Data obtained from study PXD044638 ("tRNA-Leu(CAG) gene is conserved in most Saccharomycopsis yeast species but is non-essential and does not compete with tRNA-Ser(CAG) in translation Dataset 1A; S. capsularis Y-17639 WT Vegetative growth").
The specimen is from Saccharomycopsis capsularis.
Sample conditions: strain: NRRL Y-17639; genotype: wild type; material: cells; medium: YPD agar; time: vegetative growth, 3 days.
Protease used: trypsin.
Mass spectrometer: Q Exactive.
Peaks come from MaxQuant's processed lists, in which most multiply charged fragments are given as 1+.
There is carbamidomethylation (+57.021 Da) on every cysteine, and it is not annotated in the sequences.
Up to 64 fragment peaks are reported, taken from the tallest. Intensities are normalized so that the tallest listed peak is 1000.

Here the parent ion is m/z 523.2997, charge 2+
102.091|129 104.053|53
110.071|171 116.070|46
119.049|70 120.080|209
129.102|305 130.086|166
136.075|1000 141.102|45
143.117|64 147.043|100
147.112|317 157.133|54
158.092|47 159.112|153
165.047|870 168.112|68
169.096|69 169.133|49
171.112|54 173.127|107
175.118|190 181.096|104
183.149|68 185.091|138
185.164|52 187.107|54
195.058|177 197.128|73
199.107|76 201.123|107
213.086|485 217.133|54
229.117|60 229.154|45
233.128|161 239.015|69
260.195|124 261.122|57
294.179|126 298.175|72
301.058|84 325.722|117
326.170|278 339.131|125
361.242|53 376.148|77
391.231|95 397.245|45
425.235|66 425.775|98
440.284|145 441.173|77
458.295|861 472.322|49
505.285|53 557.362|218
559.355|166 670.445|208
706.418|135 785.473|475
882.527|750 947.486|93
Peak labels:
147.11  y1 +K
260.20  y2 +L
361.24  y3 +T
458.30  y4 +P
557.36  y5 +V
670.45  y6 +I
785.47  y7 +D
882.53  y8 +P
261.12  b2 +YP
376.15  b3 +D
129.10  y1-H2O
130.09  y1-NH3
440.28  y4-H2O
233.13  a2
169.13  internal-VP-CO
171.11  internal-PT-CO
181.10  internal-PT-H2O
185.09  internal-PD-CO
197.13  internal-VP
199.11  internal-PT
201.12  internal-DI-CO
213.09  internal-PD
229.12  internal-DI
298.18  internal-VPT
326.17  internal-PDI
425.24  internal-PDIV
136.08  Imm-Y
Candidate peptides:
1. YPDIVPTLK (very strong, 99%)
Modified residues: none | Molecular formula: C50H80N10O14 | Mass error: -0.7 ppm | Explained intensity: 61% | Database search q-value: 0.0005 | Precursor neutral mass: 1044.585 Da